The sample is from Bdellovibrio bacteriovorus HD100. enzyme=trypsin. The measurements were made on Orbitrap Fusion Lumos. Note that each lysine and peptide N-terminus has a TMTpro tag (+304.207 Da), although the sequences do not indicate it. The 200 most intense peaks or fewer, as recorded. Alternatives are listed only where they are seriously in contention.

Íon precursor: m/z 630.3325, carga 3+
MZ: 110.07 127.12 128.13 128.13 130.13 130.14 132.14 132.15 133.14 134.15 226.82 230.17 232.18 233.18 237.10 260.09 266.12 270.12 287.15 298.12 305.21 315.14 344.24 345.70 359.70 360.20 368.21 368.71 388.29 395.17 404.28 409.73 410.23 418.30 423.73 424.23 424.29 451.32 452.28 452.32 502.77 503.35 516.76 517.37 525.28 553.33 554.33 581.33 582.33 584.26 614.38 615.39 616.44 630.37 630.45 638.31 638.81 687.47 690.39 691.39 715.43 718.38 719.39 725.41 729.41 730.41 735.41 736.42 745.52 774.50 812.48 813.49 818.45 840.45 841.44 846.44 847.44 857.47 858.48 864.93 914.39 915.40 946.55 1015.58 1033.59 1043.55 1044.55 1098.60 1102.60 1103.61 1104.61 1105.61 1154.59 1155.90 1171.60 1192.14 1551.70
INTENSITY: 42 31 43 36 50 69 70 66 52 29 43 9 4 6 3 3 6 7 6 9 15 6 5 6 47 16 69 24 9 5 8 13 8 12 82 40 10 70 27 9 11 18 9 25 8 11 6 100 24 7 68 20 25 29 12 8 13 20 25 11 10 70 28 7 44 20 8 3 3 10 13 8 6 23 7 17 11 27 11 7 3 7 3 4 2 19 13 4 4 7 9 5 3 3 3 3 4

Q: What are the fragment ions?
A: 451.32 y1 +K; 614.38 y2 +Y; 729.41 y3 +D; 857.47 y4 +Q; 1043.55 y5 +W; 1171.60 y6 +Q; 452.28 b1 +F; 581.33 b2 +E; 718.38 b3 +H; 359.70 b3^2; 846.44 b4 +Q; 423.73 b4^2; 516.76 b5^2 +W; 638.31 b7^2 +QD; 840.45 y4-17; 424.29 a1; 553.33 a2; 690.39 a3; 818.45 a4; 266.12 internal HQ; 287.15 internal QW-28; 315.14 internal QW; 395.17 internal EHQ; 110.07 imm(H); 305.21 tag ion; 127.12 reporter ion; 128.13 reporter ion; 128.13 reporter ion; 130.13 reporter ion; 130.14 reporter ion; 132.14 reporter ion; 132.15 reporter ion; 133.14 reporter ion; 134.15 reporter ion; 360.20 b3^2 isotope; 424.23 b4^2 isotope; 452.32 y1 isotope; 554.33 a2 isotope; 582.33 b2 isotope; 615.39 y2 isotope; 638.81 b7^2 isotope; 691.39 a3 isotope; 719.39 b3 isotope; 730.41 y3 isotope; 841.44 y4-17 isotope; 847.44 b4 isotope; 1044.55 y5 isotope

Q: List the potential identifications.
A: FEHQWQDYK - 99%

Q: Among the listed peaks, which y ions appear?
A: y1, y2, y3, y4, y5 and y6.

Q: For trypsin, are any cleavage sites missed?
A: None.

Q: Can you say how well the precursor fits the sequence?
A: Expected m/z 630.3328; deviation -0.4 ppm.